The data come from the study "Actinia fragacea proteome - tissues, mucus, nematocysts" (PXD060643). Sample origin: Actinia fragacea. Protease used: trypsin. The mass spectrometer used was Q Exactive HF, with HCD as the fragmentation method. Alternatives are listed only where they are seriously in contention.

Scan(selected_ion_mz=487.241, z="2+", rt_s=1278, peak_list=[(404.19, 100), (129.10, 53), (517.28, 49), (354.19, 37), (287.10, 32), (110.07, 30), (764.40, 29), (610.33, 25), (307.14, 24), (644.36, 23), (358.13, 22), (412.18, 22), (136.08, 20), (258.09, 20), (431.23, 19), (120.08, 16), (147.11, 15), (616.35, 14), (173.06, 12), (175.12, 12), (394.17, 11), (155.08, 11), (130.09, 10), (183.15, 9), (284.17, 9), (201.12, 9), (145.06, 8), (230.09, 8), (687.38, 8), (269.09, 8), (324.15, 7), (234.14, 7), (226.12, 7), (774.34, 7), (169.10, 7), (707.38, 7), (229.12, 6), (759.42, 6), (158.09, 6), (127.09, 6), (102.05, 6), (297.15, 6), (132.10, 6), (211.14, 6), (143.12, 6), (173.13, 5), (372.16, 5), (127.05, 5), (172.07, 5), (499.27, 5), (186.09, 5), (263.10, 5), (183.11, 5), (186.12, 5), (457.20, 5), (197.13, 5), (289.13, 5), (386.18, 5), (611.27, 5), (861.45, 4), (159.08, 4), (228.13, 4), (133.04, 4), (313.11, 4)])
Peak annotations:
m/z 129.10: y1-H2O
m/z 130.09: y1-NH3
m/z 133.04: immonium C(cam)
m/z 145.06: a2
m/z 147.11: y1
m/z 173.06: b2
m/z 269.09: b3-H2O
m/z 287.10: b3
m/z 289.13: y2-H2O
m/z 307.14: y2
m/z 358.13: b4
m/z 386.18: y3-H2O
m/z 404.19: y3
m/z 457.20: b5
m/z 499.27: y4-H2O
m/z 517.28: y4
m/z 616.35: y5
m/z 687.38: y6
Putative peptide: DGNAVLPC[+57.0215]K
Match confidence: 99%
PTMs: carbamidomethylation on C8
Monoisotopic mass: 972.4699 Da
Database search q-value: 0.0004
Protein: Uncharacterized protein LOC116302490 isoform X2 (LOC116302490, A0A6P8IM15)
Precursor neutral mass: 972.467 Da